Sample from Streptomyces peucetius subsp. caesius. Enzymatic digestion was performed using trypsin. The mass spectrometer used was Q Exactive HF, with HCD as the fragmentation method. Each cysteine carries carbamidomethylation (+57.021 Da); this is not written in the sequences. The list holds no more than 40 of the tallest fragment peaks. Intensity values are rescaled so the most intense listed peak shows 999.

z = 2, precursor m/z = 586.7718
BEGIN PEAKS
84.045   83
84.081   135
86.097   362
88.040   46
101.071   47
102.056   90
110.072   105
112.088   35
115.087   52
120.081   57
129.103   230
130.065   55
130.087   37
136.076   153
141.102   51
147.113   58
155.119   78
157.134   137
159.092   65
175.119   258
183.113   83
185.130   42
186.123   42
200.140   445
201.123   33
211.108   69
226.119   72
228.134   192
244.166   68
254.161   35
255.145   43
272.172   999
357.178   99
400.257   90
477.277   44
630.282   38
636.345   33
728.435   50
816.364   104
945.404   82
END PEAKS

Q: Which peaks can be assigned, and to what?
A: imm(E-H2O) = 84.045, imm(L/I) = 86.097, imm(D) = 88.040, imm(E) = 102.056, imm(R-NH3) = 112.088, imm(W) = 159.092, y1 = 175.119, a2 = 200.140, b2-NH3 = 211.108, b2 = 228.134, y2-H2O = 254.161, y2-NH3 = 255.145, y2 = 272.172, b3 = 357.178, y5 = 630.282, y6 = 816.364, y7 = 945.404

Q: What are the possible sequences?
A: NLEWENDPR
Estimated confidence: 99%